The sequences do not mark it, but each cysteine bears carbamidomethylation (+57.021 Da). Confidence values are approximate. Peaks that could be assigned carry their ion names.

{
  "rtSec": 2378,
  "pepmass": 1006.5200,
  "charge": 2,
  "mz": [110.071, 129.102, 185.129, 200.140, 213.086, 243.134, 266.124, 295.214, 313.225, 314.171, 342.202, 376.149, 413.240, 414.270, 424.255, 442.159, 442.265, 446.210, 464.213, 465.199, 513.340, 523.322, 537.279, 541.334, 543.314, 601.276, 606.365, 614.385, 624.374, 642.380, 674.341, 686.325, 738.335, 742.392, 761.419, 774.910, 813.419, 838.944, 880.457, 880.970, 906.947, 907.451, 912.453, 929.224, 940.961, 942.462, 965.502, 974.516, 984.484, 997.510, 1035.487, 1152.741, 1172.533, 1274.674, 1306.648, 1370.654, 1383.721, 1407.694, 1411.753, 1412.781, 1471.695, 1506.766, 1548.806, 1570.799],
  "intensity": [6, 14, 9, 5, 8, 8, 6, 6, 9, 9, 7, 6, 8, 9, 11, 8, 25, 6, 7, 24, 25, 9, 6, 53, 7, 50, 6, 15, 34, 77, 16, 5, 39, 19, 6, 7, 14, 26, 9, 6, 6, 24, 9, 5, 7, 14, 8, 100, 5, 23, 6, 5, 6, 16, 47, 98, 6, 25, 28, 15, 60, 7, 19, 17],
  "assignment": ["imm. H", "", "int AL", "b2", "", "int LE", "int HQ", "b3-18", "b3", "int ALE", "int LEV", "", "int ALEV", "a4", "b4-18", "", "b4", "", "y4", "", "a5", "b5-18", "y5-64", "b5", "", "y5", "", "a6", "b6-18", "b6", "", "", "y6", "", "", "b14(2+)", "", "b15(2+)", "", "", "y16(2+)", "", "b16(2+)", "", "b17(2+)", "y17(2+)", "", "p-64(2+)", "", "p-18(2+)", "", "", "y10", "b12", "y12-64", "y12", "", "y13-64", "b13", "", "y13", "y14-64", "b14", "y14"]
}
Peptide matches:
1. KALEVTPTSSFLHHQM(ox)GL (firm)
Error: +2.9 ppm

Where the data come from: The biological source of the sample is Homo sapiens. Fragmentation was done with HCD.